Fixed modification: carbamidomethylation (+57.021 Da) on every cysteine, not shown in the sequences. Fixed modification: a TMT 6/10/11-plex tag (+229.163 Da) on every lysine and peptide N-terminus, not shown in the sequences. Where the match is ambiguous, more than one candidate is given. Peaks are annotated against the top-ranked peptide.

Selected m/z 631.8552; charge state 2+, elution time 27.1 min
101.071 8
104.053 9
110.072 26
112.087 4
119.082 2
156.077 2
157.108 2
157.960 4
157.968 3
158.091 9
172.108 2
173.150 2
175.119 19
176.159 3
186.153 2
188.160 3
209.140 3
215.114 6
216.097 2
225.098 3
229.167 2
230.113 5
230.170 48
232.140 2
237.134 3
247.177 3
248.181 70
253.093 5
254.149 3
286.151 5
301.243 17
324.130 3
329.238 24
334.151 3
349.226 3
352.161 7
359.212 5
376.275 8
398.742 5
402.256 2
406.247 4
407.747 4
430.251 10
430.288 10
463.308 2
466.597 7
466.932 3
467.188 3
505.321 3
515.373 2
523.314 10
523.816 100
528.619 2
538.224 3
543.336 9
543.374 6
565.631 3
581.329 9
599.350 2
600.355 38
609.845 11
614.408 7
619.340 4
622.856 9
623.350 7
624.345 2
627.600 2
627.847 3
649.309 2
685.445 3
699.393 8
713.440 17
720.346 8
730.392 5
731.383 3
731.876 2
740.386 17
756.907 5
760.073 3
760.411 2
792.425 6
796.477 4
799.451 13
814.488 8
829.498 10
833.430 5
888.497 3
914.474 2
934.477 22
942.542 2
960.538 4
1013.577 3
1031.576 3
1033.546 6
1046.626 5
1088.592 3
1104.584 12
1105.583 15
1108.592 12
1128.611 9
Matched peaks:
ion	m/z
y1 +R	175.119
y2 +G	232.140
y6	649.309
y7 +A	720.346
y8 +I	833.430
y9 +T	934.477
b1 +V	329.238
b2 +T	430.288
b3 +I	543.374
b4 +A	614.408
b6 +TN	829.498
b7 +M	960.538
b8 +A	1031.576
b9 +G	1088.592
y1-H2O	157.108
y1-NH3	158.091
y2-NH3	215.114
y3-NH3	286.151
y7-NH3++	352.161
a1	301.243
a3	515.373
precursor-H2O++	622.856
precursor-NH3++	623.350
imm M	104.053
imm R-NH3	112.087
whole tag	230.170
Candidate sequences:
#1 VTIATNMAGR	90%
Modifications: only the fixed ones; Molecular formula: C50[13C]4H96N15[15N]O16S; Calculated mass: 1261.7015 Da; Explained intensity: 30%; Bond coverage: 8 of 9; Protein match: Protein translocase subunit SecA (secA, A0A6P1ZP92); Residues: 482-491; Organism: Oceanidesulfovibrio marinus; Observed mass: 1261.696 Da; Residues whose order the peaks leave open: T5-N6

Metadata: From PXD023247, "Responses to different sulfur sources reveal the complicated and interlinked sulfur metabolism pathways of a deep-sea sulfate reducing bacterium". Source organism: Oceanidesulfovibrio marinus. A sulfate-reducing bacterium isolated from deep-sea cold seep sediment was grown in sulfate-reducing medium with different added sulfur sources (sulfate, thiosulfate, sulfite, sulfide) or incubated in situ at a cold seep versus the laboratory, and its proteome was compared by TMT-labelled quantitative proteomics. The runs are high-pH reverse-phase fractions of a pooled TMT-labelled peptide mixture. Sample conditions: run type: fraction series; strain: CS1; material: cells. Digested with trypsin. Mass spectrometer Q Exactive Plus, fragmentation HCD.